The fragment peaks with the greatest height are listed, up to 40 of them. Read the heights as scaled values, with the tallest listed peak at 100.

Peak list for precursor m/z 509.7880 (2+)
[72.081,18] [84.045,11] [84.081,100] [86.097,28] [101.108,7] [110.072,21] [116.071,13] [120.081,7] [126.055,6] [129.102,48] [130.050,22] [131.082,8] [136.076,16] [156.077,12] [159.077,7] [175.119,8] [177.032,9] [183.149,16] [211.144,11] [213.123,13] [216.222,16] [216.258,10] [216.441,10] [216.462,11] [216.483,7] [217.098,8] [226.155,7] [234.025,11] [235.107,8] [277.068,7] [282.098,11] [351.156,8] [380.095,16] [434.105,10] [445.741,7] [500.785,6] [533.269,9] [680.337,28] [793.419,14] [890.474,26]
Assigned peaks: y1 175.119 | y5 533.269 | y6 680.337 | y7 793.419 | y8 890.474 | y8++ 445.741 | b2 226.155 | a1 101.108 | precursor-H2O++ 500.785 | imm. E-H2O 84.045 | imm. K-NH3 84.081 | imm. L/I 86.097 | imm. F 120.081
Ranked matches:
* KPLFAESAR - 0.99
Modifications: none
Elemental formula: C46H75N13O13
Theoretical neutral mass: 1017.5607 Da
Backbone bonds with an ion: 5 of 8
From protein: Myofilin (HERILL_LOCUS15006, A0A7R8V4S6)
Protein's organism: Hermetia illucens
Neutral mass: 1017.561 Da
Residues whose order the peaks leave open: A5-A8

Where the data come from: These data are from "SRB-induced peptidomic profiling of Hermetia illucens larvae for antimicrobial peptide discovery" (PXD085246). The sample was obtained from Hermetia illucens. The sample: material: whole larvae; time: fifth-instar larvae, 24 h after challenge; treatment: untreated control; extract: 8 M urea lysate, ultrafiltration filtrate (peptides). Take into account that no protease digestion was applied to these peptides. Peptides were fragmented with HCD and the spectra were recorded on Q Exactive HF-X.